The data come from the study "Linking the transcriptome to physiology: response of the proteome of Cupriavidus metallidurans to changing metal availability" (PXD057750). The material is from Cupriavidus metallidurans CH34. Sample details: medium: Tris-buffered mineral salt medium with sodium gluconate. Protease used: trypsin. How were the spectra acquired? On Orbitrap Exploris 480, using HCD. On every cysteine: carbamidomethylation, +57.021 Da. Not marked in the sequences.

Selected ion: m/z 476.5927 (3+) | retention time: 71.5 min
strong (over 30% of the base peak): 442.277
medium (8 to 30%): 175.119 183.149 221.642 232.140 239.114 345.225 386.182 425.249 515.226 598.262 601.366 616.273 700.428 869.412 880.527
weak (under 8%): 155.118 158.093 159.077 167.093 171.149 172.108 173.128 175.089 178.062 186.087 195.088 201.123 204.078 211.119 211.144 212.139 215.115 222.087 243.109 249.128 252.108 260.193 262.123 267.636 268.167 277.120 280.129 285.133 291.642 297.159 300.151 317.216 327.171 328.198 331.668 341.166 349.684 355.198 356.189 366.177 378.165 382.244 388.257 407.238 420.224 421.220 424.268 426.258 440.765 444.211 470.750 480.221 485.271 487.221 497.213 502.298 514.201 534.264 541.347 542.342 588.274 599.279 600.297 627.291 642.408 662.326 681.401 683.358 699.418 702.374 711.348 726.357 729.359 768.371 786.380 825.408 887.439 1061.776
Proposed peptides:
1) THFETLGTVPLGR (99%)
Theoretical neutral mass: 1426.7569 Da
Explained intensity: 67%
Cleavages seen: 11 of 12
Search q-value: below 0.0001
Protein: Ribosomal large subunit pseudouridine synthase D (rluD, Q1LNP0)
Residues: 263-275
Organism: Cupriavidus metallidurans
Precursor neutral mass: 1426.756 Da
Order not fixed by the main ion series: T1-H2
Annotation: 442.277 y4; 221.642 y4++; 239.114 b2; 345.225 y3; 175.119 y1; 616.273 b5; 183.149 internal-PL-CO; 598.262 b5-H2O; 386.182 b3; 869.412 b8-H2O; 515.226 b4; 232.140 y2; 425.249 y4-NH3; 699.418 y7; 786.380 b7; 711.348 b6-H2O; 173.128 internal-TV-CO; 729.359 b6; 211.144 internal-PL; 541.347 y5; 768.371 b7-H2O; 681.401 y7-H2O; 158.093 y1-NH3; 424.268 y4-H2O; 328.198 y3-NH3; 215.115 y2-NH3; 211.119 a2; 378.165 internal-FET; 201.123 internal-TV; 277.120 internal-FE; 497.213 b4-H2O; 887.439 b8; 268.167 internal-PLG; 285.133 internal-HF; 159.077 internal-GT; 444.211 b8++; 355.198 internal-GTVP
Apparently also in the isolation window: IDHNFVVVNAGLK/3 at m/z 475.93, with 317.216 y3; 366.177 b3; 388.257 y4; 480.221 b4; 502.298 y5; 601.366 y6; 627.291 b5; 726.357 b6